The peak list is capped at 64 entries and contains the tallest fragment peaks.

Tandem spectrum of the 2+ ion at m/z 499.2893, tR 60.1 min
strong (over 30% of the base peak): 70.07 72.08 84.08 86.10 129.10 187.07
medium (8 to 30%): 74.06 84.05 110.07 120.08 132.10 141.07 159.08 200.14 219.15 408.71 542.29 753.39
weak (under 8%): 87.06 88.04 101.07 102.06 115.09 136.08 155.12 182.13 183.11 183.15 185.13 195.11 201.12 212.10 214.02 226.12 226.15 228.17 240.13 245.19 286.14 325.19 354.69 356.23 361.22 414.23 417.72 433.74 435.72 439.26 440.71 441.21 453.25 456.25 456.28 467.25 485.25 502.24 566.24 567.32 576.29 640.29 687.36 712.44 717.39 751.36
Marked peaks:
132.10 → y1 +L
245.19 → y2 +L
456.28 → y4 +PN
712.44 → y6 +KQ
187.07 → b2 +GE
286.14 → b3 +V
414.23 → b4 +K
542.29 → b5 +Q
753.39 → b7 +PN
433.74 → b8²⁺ +L
439.26 → y4-NH3
159.08 → a2
212.10 → int PN
226.12 → int QP
228.17 → int VK
325.19 → int PNL
356.23 → int VKQ
70.07 → imm P
72.08 → imm V
84.05 → imm E-H2O
84.08 → imm K-NH3
86.10 → imm L/I
87.06 → imm N
101.07 → imm Q
102.06 → imm E
Ranking:
* GEVKQPNLL (near certain)
Formula: C44H76N12O14; Calculated monoisotopic mass: 996.5604 Da; Precursor mass error: +3.7 ppm; Matched intensity: 58%; Bonds covered: 6 of 8; Source protein: Zinc finger protein 318 (ZNF318, Q5VUA4)

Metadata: The analysed material came from Homo sapiens. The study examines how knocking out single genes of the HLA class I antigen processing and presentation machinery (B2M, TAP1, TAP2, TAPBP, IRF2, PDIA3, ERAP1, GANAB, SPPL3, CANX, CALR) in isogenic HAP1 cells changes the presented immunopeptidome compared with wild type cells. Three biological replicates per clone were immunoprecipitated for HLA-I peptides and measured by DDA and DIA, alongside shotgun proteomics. The peptides went into the measurement without being digested by a protease. Instrument: Q Exactive HF, HCD.